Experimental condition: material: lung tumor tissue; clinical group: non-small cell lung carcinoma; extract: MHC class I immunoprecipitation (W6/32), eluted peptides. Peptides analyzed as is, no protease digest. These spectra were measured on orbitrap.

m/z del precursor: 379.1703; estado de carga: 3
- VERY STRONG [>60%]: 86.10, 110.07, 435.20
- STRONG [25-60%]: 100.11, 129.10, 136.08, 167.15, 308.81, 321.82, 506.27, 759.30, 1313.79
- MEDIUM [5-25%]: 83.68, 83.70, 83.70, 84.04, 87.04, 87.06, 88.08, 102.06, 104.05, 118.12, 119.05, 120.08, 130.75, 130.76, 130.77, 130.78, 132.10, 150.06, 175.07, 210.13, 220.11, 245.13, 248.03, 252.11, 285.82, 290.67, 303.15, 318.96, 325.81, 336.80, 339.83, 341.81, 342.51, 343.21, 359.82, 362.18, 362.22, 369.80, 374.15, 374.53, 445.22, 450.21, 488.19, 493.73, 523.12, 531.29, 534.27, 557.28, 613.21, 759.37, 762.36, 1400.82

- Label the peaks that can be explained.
    150.06 y1 +M
  374.15 y3 +HS
  488.19 y4 +N
  435.20 b3 +YRD
  534.27 b4 +V
  762.36 b6 +NN
  450.21 b7++ +H
  493.73 b8++ +S
  303.15 b2-NH3
  506.27 a4
  87.06 N immonium
  104.05 M immonium
  110.07 H immonium
  136.08 Y immonium

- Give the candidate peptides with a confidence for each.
  YRDVNNHSM
Confidence: confident

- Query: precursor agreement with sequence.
  Calculated m/z: 379.1698; error: +1.3 ppm.

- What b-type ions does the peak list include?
  b3, b4, b6, b7 and b8.

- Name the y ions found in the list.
  y1, y3 and y4.

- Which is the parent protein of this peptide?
  E3 ubiquitin-protein ligase MYCBP2 (MYCBP2, O75592), residues 425 to 433.